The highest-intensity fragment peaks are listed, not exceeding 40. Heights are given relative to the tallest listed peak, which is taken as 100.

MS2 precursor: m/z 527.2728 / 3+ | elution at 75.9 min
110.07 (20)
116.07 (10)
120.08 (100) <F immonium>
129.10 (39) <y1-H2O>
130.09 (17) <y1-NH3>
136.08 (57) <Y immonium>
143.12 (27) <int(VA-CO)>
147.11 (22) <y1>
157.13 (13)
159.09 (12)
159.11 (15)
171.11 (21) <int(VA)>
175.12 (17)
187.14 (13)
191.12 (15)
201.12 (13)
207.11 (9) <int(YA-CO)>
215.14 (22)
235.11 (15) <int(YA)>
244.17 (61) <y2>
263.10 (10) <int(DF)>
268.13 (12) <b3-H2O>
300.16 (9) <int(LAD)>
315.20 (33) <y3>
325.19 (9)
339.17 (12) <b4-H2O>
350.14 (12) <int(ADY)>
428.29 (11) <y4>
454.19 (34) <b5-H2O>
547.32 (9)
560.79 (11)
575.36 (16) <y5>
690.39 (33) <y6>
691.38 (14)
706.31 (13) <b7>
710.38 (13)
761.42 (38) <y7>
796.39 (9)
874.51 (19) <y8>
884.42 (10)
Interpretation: EGVADYALADFIAPK, 0.99
PTMs: none
Mass error: +2.3 ppm
Explained intensity: 73%
Backbone bonds with an ion: 8 of 14
Precursor neutral mass: 1578.797 Da

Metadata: Taxonomy: Maribacter sp. MAR_2009_72. Sample conditions: strain: MAR_2009_72 (DSM 29384); material: cells; medium: HaHa_100V with 0.3 g/L casamino acids; treatment: galactose; dose: 2 g/L; time: harvest at OD600 0.25. The digesting enzyme was trypsin. Instrument: Q Exactive HF (fragmentation by HCD).